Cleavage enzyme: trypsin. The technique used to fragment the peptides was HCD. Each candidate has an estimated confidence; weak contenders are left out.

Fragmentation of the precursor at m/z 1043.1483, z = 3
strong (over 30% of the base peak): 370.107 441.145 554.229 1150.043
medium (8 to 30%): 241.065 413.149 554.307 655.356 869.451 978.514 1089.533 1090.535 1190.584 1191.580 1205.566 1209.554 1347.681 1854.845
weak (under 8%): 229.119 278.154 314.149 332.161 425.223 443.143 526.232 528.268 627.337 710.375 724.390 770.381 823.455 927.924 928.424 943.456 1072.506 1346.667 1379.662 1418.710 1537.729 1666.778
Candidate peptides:
  C(+39.99)PEALFQPSFLGMESAGIHETSYNSIMK, probability 40%
Observed mass: 3126.423 Da
Fragment annotation:
b2 241.065
y2 278.154
internal PSF-H2O 314.149
internal PSF 332.161
b3 370.107
a4 413.149
b4 441.145
a5 526.232
b5 554.229
y17++ 927.924
y17++ isotope 928.424
y8 943.456
y9 1072.506
y21++ 1150.043
y22-NH3++ 1205.566
y10 1209.554
y12 1379.662
y14 1537.729
y15 1666.778
y17 1854.845